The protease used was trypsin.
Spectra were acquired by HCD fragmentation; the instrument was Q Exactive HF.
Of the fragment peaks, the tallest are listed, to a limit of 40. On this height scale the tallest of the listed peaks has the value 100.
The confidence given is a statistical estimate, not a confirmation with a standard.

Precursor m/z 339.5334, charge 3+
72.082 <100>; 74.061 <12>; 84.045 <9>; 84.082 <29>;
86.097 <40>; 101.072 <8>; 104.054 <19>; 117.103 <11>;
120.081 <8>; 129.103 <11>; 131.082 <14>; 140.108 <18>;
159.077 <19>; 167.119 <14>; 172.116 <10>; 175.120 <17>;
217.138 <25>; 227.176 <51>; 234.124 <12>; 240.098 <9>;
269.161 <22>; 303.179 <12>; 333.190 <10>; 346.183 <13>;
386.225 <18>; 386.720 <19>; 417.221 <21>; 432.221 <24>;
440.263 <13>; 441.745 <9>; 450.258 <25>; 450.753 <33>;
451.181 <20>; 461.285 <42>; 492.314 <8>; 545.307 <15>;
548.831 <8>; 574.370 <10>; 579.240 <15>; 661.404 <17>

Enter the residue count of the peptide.
The peptide is 9 residues long.

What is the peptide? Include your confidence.
#1 VQQSLGTRK (98%)

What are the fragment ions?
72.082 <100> [immonium V]; 74.061 <12> [y1²⁺]; 84.045 <9> [immonium Q-NH3]; 84.082 <29> [immonium K-NH3];
86.097 <40> [immonium L/I]; 101.072 <8> [immonium Q]; 104.054 <19> [?]; 117.103 <11> [?];
120.081 <8> [?]; 129.103 <11> [y1-H2O]; 131.082 <14> [int. GT-CO]; 140.108 <18> [?];
159.077 <19> [int. GT]; 167.119 <14> [?]; 172.116 <10> [?]; 175.120 <17> [?];
217.138 <25> [?]; 227.176 <51> [?]; 234.124 <12> [?]; 240.098 <9> [?];
269.161 <22> [?]; 303.179 <12> [?]; 333.190 <10> [?]; 346.183 <13> [?];
386.225 <18> [y7-H2O²⁺]; 386.720 <19> [y7-NH3²⁺]; 417.221 <21> [?]; 432.221 <24> [?];
440.263 <13> [?]; 441.745 <9> [?]; 450.258 <25> [y8-H2O²⁺]; 450.753 <33> [y8-NH3²⁺];
451.181 <20> [?]; 461.285 <42> [y4]; 492.314 <8> [?]; 545.307 <15> [?];
548.831 <8> [?]; 574.370 <10> [y5]; 579.240 <15> [?]; 661.404 <17> [y6]

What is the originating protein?
eIF5-mimic protein 1 (BZW2, Q9Y6E2), residues 248 to 256.

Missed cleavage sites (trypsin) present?
Missed cleavages: 1; C-terminal to R8.